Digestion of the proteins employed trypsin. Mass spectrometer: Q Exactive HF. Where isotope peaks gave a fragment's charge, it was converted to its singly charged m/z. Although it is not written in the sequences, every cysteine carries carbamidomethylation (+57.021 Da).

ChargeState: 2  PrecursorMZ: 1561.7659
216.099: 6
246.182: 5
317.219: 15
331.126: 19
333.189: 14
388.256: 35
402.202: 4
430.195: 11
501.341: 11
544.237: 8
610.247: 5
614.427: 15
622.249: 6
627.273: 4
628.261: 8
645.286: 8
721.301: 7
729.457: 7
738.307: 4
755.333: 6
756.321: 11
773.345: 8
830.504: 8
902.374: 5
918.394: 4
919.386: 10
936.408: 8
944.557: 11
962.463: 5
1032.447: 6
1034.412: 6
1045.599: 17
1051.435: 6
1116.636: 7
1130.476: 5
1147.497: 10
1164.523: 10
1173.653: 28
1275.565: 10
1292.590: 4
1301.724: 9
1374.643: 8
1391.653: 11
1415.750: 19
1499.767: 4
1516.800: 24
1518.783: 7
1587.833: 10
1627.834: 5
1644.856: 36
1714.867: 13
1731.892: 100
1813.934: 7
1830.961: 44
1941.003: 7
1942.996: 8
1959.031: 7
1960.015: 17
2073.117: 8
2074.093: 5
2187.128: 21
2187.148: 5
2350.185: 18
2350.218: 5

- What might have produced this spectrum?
  TNDVNTQYDLQVSGATNQGATNTDLIAAVK (very high, 99%)

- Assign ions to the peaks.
  b2 216.099
y2 246.182
y3 317.219
b3 331.126
y4 388.256
a4 402.202
b4 430.195
y5 501.341
b5 544.237
y6 614.427
b6-H2O 627.273
b6-NH3 628.261
b6 645.286
y7 729.457
b7-H2O 755.333
b7-NH3 756.321
b7 773.345
y8 830.504
b8-H2O 918.394
b8-NH3 919.386
b8 936.408
b9-NH3 1034.412
y10 1045.599
b9 1051.435
y11 1116.636
b10-NH3 1147.497
b10 1164.523
y12 1173.653
b11-NH3 1275.565
b11 1292.590
y13 1301.724
b12 1391.653
y14 1415.750
y15-NH3 1499.767
y15 1516.800
y16 1587.833
y17-NH3 1627.834
y17 1644.856
y18-NH3 1714.867
y18 1731.892
y19-NH3 1813.934
y19 1830.961
y20-H2O 1941.003
y20 1959.031
y22 2187.128
y23 2350.185

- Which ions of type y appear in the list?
  y2, y3, y4, y5, y6, y7, y8, y10, y11, y12, y13, y14, y15, y16, y17, y18, y19, y20, y22 and y23.

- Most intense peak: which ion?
  The ion observed at m/z 1731.892 is y18. It represents the last 18 residues (SGATNQGATNTDLIAAVK), charge 1+.

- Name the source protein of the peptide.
  Potassium-transporting ATPase KdpC subunit (kdpC, A0ABY3Z1T3), residues 97 to 126.